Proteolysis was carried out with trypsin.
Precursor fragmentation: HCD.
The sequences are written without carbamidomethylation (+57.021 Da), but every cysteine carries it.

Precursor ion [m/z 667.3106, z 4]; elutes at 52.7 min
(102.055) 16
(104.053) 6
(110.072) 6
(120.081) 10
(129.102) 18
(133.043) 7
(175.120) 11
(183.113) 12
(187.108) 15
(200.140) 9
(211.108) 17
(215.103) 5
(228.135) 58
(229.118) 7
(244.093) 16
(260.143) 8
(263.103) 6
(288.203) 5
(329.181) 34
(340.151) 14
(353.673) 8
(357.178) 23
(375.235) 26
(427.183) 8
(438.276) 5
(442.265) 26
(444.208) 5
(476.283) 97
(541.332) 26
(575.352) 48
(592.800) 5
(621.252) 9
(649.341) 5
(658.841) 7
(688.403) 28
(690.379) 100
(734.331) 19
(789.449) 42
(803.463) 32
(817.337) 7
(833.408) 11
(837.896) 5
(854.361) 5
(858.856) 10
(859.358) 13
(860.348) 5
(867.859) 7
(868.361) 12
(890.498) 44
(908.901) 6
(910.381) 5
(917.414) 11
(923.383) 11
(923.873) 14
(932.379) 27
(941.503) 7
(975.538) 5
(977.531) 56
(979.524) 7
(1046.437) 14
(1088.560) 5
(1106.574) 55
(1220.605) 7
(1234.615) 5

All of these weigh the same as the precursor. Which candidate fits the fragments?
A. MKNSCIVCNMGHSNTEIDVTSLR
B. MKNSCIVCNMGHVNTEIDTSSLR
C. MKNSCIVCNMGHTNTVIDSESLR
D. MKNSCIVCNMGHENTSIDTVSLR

The answer is A.

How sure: 0.99
Assigned peaks: 690.379 = y6; 476.283 = y4; 575.352 = y5; 803.463 = y7; 932.379 = b16++; 375.235 = y3; 734.331 = b6; 102.055 = immonium E; 187.108 = internal DV-CO; 923.873 = b16-NH3++; 1046.437 = b18++; 859.358 = b15-NH3++; 868.361 = b15++ isotope; 917.414 = y16++; 175.120 = y1; 833.408 = b7; 923.383 = b16-H2O++; 858.856 = b15-H2O++; 621.252 = b5; 260.143 = b2; 817.337 = b14++; 229.118 = internal ID; 133.043 = immonium C(cam); 867.859 = b15++; 104.053 = immonium M; 110.072 = immonium H; 908.901 = y16-NH3++; 1234.615 = y11; 215.103 = internal DV; 288.203 = y2